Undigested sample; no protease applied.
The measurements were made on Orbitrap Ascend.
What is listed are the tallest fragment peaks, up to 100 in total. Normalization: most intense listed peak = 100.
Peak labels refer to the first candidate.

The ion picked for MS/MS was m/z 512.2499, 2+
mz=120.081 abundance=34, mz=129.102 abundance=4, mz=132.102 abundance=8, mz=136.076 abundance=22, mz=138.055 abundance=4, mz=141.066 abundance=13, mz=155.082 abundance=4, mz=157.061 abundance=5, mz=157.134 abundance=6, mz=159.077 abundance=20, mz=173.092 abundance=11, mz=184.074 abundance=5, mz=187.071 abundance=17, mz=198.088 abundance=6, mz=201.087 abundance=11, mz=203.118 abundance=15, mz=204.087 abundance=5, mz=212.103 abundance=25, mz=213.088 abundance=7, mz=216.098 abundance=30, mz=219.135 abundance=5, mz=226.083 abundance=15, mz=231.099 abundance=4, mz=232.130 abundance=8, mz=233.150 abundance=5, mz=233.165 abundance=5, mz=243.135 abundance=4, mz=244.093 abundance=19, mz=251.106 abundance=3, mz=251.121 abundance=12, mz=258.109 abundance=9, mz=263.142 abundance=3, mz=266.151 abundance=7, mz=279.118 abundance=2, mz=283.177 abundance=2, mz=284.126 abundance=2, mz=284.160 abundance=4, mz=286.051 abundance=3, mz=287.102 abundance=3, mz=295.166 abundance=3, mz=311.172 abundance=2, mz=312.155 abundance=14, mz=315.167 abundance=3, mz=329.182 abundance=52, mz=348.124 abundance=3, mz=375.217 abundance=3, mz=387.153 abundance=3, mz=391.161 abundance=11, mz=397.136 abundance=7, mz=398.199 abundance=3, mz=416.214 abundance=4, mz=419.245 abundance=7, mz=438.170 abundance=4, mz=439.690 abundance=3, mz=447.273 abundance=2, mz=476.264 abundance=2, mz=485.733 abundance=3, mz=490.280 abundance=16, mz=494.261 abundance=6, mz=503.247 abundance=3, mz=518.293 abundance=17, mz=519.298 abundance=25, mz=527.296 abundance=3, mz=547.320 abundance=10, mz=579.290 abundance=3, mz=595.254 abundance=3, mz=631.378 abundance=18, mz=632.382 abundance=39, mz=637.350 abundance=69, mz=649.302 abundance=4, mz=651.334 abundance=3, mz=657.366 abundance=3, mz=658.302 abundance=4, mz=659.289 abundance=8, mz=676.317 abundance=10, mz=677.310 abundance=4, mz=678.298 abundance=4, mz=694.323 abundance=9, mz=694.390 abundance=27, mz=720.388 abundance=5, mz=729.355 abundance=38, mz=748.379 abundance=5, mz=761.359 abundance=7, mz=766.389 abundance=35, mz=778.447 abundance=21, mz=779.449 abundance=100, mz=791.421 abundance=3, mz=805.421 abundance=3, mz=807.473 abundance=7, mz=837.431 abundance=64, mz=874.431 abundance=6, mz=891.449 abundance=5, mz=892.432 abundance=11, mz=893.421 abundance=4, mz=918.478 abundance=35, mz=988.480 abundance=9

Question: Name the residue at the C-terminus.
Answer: Methionine (M)

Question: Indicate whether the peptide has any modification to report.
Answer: Negative.

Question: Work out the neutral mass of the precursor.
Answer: With 1.00728 as the proton mass, (m/z − 1.00728) × 2 = 1022.485 Da.

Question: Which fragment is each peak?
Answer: {"263.14": "y2 +IM", "419.25": "y3 +R", "490.28": "y4 +A", "637.35": "y5 +F", "766.39": "y6 +E", "837.43": "y7 +A", "187.07": "b2 +GE", "258.11": "b3 +A", "387.15": "b4 +E", "761.36": "b7 +FAR", "748.38": "y6-H2O", "159.08": "a2", "503.25": "parent-H2O²⁺", "375.22": "int. FAR", "120.08": "imm F"}

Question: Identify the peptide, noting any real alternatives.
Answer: GEAEFARIM
Certainty: secure, 99%
Likely interfering peptide: NEFLTREL, 2+, precursor 511.27. Ions: y1 132.10, b2 244.09, b3 391.16, y4 518.29, y5 631.38, y6 778.45